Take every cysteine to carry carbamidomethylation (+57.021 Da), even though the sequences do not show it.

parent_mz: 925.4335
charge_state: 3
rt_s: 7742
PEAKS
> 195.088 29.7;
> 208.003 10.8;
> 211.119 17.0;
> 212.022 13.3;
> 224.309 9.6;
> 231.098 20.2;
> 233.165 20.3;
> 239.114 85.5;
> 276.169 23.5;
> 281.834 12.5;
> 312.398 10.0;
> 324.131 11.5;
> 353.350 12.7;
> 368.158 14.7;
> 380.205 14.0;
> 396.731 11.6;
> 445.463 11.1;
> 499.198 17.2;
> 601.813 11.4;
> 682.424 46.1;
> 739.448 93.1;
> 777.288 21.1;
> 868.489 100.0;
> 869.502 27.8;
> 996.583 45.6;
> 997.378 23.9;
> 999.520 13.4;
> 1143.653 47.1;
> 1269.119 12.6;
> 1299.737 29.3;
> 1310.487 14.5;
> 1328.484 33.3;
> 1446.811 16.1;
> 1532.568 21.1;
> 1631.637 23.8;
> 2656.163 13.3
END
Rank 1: HTEMYDGYTDDFGVFKEGPPVTLR
Conf.: 99%
Theoretical neutral mass: 2773.2694 Da; Precursor error: +3.3 ppm; Intensity explained: 72%; Cleavages seen: 13 of 23; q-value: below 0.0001; Protein's organism: Leishmania tarentolae; Order taken from the database: H1-T2, Y5-D6, G7-Y8, T9-D11, P19-R24
Peak assignments: 868.489 y8; 739.448 y7; 239.114 b2; 1143.653 y10; 682.424 y6; 996.583 y9; 1328.484 b11; 1299.737 y12; 997.378 b8; 1631.637 b14; 276.169 int(FK); 777.288 b6; 1532.568 b13; 231.098 int(TE); 499.198 b4; 211.119 a2; 1446.811 y13; 368.158 b3

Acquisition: The study covers Leishmania tarentolae and Trypanosoma cruzi cruzi. Cleaved with trypsin. Tandem mass spectra were obtained on Q Exactive.